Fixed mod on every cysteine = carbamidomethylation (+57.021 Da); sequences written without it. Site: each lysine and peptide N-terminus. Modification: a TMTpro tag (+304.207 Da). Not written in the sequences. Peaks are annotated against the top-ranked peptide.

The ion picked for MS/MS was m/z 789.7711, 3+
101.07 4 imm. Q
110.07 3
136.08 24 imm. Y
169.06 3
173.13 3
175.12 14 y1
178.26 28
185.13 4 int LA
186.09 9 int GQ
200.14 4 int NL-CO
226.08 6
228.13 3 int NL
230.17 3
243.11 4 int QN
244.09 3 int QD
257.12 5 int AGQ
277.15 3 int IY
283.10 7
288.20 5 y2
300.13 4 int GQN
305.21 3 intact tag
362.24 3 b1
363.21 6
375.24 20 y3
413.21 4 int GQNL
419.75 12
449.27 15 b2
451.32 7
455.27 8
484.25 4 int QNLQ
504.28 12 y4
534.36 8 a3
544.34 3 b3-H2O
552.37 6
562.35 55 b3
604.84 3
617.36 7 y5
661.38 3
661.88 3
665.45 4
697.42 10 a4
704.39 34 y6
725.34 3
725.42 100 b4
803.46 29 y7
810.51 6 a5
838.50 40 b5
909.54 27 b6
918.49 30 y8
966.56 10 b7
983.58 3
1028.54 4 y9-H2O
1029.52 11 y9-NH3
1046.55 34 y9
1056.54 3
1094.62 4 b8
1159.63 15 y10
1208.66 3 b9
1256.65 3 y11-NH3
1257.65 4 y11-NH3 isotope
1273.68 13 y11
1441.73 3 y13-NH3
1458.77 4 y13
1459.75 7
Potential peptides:
1. GSIYLAGQNLQDVSLESLR [99%]
Chemical formula: C97[13C]7H172N26[15N]2O34
Theoretical neutral mass: 2366.2766 Da
Error: +6.3 ppm
Explained intensity: 83%
Protein: Iron-sulfur clusters transporter ABCB7, mitochondrial (Abcb7, Q61102)
Location: 527-545
Organism: Mus musculus
Measured neutral mass: 2366.291 Da
Order not shown by the fragments: none

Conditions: Taxon: Mus musculus. Sample details: material: heart. For digestion, trypsin was used. Setup: Orbitrap Fusion Lumos, HCD.